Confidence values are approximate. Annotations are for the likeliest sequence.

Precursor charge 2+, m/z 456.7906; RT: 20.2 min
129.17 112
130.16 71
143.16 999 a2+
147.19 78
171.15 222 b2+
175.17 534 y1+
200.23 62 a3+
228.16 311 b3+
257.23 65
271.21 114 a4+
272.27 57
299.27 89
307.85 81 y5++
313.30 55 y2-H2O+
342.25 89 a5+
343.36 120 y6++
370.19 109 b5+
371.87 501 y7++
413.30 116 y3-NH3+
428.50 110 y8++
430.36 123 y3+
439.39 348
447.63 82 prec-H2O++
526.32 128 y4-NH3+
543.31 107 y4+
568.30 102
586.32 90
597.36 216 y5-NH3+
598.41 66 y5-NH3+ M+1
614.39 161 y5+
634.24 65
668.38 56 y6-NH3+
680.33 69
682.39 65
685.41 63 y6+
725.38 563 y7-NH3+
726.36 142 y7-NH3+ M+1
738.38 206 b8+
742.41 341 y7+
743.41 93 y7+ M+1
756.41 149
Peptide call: GIGAAIVRR
Match confidence: 0.99
Close rivals: none in contention
Modifications: none | Matched intensity: 81% | Observed mass: 911.567 Da | Order not fixed by the main ion series: V7-R8

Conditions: The protease used was trypsin. The mass spectrometer used was Orbitrap Fusion, with HCD as the fragmentation method. Low-resolution MS/MS; allow 0.5 m/z on fragment masses.